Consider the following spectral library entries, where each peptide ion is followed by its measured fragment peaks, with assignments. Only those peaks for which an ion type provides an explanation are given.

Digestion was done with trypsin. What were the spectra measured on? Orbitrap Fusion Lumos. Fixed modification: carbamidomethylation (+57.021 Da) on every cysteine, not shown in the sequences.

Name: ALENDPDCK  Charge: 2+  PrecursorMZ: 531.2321
(102.055 4.2) "E immonium";
(129.102 4.7) "y1-H2O";
(130.086 2.4) "y1-NH3";
(147.112 4.9) "y1";
(157.133 90.9) "a2";
(185.128 32.3) "b2";
(213.087 3.8) "int DP";
(215.139 5.3) "int LE-CO";
(216.098 1.6) "int EN-CO";
(226.082 5.5) "int EN-H2O";
(230.077 1.7) "int ND";
(243.133 5.0) "int LE";
(244.093 2.2) "int EN";
(289.133 2.7) "y2-H2O";
(290.115 2.5) "y2-NH3";
(307.143 48.1) "y2";
(314.170 3.6) "b3";
(328.114 1.4) "int DPD";
(341.109 6.2) "int END-H2O";
(359.119 3.3) "int END";
(373.117 7.7) "int PDC";
(422.169 8.6) "y3";
(428.213 1.1) "b4";
(472.200 1.5) "int LEND";
(495.711 1.2) "y8^2+";
(501.210 7.1) "y4-H2O";
(519.222 100.0) "y4";
(543.240 1.9) "b5";
(616.241 1.2) "y5-H2O";
(634.249 13.5) "y5";
(731.260 6.0) "y6-NH3";
(748.292 33.3) "y6";
(859.319 23.7) "y7-H2O";
(877.333 59.1) "y7";
(990.418 3.6) "y8"
Probability: 0.99